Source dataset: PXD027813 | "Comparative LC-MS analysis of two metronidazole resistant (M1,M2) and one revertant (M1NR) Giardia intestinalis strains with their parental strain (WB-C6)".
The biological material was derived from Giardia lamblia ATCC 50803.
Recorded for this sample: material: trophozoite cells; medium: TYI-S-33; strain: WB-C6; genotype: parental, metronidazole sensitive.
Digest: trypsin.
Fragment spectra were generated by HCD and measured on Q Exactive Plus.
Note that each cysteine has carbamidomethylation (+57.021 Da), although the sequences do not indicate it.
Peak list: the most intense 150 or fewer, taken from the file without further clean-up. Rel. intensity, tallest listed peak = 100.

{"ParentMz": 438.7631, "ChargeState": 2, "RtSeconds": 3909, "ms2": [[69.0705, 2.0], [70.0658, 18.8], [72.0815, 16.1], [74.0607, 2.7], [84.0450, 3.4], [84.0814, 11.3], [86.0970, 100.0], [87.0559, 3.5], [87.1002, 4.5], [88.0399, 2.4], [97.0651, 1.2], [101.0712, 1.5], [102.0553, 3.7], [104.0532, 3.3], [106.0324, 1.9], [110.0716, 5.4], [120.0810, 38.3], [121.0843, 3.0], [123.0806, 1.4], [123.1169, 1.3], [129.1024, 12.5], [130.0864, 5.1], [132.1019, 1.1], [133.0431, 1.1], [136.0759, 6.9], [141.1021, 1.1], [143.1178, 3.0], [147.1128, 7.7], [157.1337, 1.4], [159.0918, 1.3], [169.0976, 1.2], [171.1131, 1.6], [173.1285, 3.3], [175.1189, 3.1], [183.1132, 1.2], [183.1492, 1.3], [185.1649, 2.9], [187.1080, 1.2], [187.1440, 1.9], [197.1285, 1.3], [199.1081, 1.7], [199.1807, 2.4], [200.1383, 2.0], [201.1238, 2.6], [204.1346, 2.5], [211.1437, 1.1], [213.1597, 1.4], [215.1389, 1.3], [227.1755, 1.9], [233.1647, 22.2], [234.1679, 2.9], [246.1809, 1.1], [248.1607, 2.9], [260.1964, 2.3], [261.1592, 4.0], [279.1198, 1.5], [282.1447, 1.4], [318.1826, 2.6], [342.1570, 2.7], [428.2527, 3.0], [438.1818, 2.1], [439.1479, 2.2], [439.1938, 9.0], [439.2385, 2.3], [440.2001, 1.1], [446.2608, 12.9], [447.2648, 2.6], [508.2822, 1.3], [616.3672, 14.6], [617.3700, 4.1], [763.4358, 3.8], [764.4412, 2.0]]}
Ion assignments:
* 70.07 = imm(P)
* 74.06 = imm(T)
* 84.08 = imm(K-17)
* 86.10 = imm(L/I)
* 87.10 = imm(L/I) isotope
* 120.08 = imm(F)
* 121.08 = imm(F) isotope
* 129.10 = y1-18
* 130.09 = y1-17
* 143.12 = internal GL-28
* 147.11 = y1
* 171.11 = internal GL
* 183.15 = internal LP-28
* 199.11 = internal PT
* 211.14 = internal LP
* 233.16 = a2
* 234.17 = a2 isotope
* 248.16 = y2
* 261.16 = b2
* 318.18 = b3
* 428.25 = y4-18
* 446.26 = y4
* 447.26 = y4 isotope
* 616.37 = y6
* 617.37 = y6 isotope
* 763.44 = y7
* 764.44 = y7 isotope
Best hit: LFGLPTTK
Confidence in the match: secure, 98%
Monoisotopic mass: 875.5117 Da
Mass error: -0.0 ppm
Share of listed intensity explained: 71%
From protein: 40S ribosomal protein S6 (GL50803_0014620, A8B6L8)
Protein's organism: Giardia intestinalis
Order not fixed by the main ion series: P5-T6